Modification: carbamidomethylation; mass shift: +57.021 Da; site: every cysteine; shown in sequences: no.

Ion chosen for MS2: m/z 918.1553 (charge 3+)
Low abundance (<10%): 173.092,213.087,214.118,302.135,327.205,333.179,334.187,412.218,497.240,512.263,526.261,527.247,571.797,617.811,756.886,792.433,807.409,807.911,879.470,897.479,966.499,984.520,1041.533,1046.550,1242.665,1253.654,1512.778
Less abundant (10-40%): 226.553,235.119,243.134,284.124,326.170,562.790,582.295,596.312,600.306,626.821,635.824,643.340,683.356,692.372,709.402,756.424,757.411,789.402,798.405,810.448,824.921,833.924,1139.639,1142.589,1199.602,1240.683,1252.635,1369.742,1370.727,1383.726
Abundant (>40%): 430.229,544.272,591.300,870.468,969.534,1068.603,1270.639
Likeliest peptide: HPVYVLTSSGTGALETAVVNLVNPGEK
Match probability: 99%
Share of listed intensity explained: 86%
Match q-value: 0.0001
Protein: Serine-pyruvate aminotransferase/archaeal aspartate aminotransferase (Ferpe_0342, H9UAE0)
Protein positions: 54-80
Species: Fervidobacterium pennivorans
Neutral mass: 2751.444 Da
Order taken from the database: H1-P2, Y4-V5, G25-K27
Annotated peaks: 333.179 is y3; 430.229 is y4; 544.272 is y5; 643.340 is y6; 756.424 is y7; 870.468 is y8; 969.534 is y9; 1068.603 is y10; 1139.639 is y11; 1240.683 is y12; 1369.742 is y13; 235.119 is b2; 334.187 is b3; 596.312 is b5; 709.402 is b6; 810.448 is b7; 897.479 is b8; 984.520 is b9; 1041.533 is b10; 1142.589 is b11; 571.797 is b11(2+); 1199.602 is b12; 600.306 is b12(2+); 1270.639 is b13; 635.824 is b13(2+); 1383.726 is b14; 692.372 is b14(2+); 1512.778 is b15; 756.886 is b15(2+); 807.409 is b16(2+); 412.218 is y4-H2O; 526.261 is y5-H2O; 527.247 is y5-NH3; 792.433 is b7-H2O; 879.470 is b8-H2O; 966.499 is b9-H2O; 512.263 is b10-H2O(2+); 562.790 is b11-H2O(2+); 591.300 is b12-H2O(2+); 1252.635 is b13-H2O; 626.821 is b13-H2O(2+); 683.356 is b14-H2O(2+); 798.405 is b16-H2O(2+); 833.924 is b17-H2O(2+); 1046.550 is b21-H2O(2+); 173.092 is int. TA; 214.118 is int. VN; 243.134 is int. LE; 284.124 is int. PGE; 302.135 is int. ETA; 807.911 is b16(2+) isotope

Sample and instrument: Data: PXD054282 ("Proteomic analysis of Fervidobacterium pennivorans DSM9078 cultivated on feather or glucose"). Sample source (organism): Fervidobacterium pennivorans DSM 9078. The sample: strain: DSM 9078; genome: CP003260. Peptides were generated by digestion with trypsin. Recorded on Orbitrap Exploris 480.